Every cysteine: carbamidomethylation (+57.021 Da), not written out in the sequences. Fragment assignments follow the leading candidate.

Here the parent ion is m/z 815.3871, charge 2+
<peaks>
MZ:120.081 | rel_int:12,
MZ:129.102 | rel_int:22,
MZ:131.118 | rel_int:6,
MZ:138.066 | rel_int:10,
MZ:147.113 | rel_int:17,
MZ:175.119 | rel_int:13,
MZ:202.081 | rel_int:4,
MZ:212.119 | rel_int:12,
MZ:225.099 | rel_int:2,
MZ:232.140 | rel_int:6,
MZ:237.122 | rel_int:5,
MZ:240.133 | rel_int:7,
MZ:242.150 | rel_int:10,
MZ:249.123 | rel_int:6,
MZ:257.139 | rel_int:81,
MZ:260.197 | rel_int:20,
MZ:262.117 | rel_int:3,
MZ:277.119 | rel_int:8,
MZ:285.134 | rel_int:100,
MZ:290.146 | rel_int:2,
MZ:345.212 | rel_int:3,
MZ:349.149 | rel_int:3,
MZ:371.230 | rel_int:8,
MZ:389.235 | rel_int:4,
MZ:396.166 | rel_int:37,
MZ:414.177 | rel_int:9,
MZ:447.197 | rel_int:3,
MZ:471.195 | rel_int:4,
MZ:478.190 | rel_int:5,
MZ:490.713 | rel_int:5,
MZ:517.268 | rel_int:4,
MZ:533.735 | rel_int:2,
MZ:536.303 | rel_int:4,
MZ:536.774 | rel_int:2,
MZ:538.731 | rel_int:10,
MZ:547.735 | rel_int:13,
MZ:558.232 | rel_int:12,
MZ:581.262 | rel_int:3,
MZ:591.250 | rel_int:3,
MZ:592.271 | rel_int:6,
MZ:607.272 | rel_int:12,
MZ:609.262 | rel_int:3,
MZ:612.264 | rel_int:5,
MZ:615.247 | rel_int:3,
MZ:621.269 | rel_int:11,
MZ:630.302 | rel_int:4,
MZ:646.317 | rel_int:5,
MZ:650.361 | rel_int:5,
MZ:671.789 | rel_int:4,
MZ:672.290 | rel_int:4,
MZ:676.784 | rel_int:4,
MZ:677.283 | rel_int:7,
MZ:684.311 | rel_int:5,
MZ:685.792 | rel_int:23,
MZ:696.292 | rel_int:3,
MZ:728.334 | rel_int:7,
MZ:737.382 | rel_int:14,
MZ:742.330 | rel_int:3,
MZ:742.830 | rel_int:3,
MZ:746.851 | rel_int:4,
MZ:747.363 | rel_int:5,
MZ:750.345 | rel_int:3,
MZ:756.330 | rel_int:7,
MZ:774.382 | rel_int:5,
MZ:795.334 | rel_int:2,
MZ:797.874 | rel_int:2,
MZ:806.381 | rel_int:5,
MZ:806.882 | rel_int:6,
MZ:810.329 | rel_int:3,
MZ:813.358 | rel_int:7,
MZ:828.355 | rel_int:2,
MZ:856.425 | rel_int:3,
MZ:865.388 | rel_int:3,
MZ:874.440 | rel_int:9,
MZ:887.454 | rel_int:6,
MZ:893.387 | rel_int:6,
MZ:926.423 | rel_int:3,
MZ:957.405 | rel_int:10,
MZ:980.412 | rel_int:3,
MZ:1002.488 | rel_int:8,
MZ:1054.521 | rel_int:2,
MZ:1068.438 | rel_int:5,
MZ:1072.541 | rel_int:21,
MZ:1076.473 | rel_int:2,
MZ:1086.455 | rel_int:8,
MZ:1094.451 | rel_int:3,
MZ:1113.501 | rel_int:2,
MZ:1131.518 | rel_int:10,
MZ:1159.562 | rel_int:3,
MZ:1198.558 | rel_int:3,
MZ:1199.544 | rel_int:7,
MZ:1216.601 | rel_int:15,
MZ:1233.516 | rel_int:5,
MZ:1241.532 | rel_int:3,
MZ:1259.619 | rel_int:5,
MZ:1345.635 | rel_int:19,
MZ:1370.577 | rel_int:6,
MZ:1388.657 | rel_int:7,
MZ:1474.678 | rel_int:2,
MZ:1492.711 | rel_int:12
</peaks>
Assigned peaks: 147.11 -> y1; 260.20 -> y2; 389.24 -> y3; 536.30 -> y4; 737.38 -> y6; 874.44 -> y7; 1072.54 -> y9; 536.77 -> y9 2+; 1159.56 -> y10; 1216.60 -> y11; 1345.64 -> y12; 1492.71 -> y13; 746.85 -> y13 2+; 285.13 -> b2; 414.18 -> b3; 471.20 -> b4; 558.23 -> b5; 756.33 -> b7; 893.39 -> b8; 447.20 -> b8 2+; 980.41 -> b9; 490.71 -> b9 2+; 1094.45 -> b10; 547.74 -> b10 2+; 1241.53 -> b11; 621.27 -> b11 2+; 1370.58 -> b12; 685.79 -> b12 2+; 742.33 -> b13 2+; 129.10 -> y1-H2O; 371.23 -> y3-H2O; 856.43 -> y7-H2O; 1054.52 -> y9-H2O; 1474.68 -> y13-H2O; 396.17 -> b3-H2O; 538.73 -> b10-H2O 2+; 612.26 -> b11-H2O 2+; 676.78 -> b12-H2O 2+; 677.28 -> b12-NH3 2+; 257.14 -> a2; 728.33 -> a7; 865.39 -> a8; 806.38 -> parent-H2O 2+; 806.88 -> parent-NH3 2+; 202.08 -> int(SN); 225.10 -> int(HS); 249.12 -> int(FE-CO); 262.12 -> int(NF); 277.12 -> int(FE); 349.15 -> int(SNF); 478.19 -> int(SNFE); 684.31 -> int(PTHSNF); 120.08 -> immonium F; 742.83 -> b13 2+ iso1
Peptide call: HFEGSPTHSNFELK, probability 99%
Modified residues: none; Formula: C73H104N20O23; Calculated monoisotopic mass: 1628.7583 Da; Precursor error: +0.8 ppm; Matched intensity: 71%; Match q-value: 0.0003; Observed mass: 1628.760 Da; Residues the ladder does not order: P6-T7
Looks chimeric with: LQEKEDLQELNDR, charge 2, m/z 815.41; its peaks: 175.12 -> y1; 242.15 -> b2; 290.15 -> y2; 517.27 -> y4; 646.32 -> y5; 887.45 -> y7; 1002.49 -> y8; 1259.62 -> y10; 1388.66 -> y11

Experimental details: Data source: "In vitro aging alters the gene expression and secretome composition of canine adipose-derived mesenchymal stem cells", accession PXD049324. Taxon: Canis lupus familiaris. Recorded for this sample: strain: adipose-derived mesenchymal stem cells; material: secretome (conditioned culture medium); health: healthy donor; medium: serum-free DMEM low glucose, 48 h; extract: TCA/deoxycholate protein precipitation, trypsin digest. Digestion was done with trypsin. Recorded on Q Exactive Plus.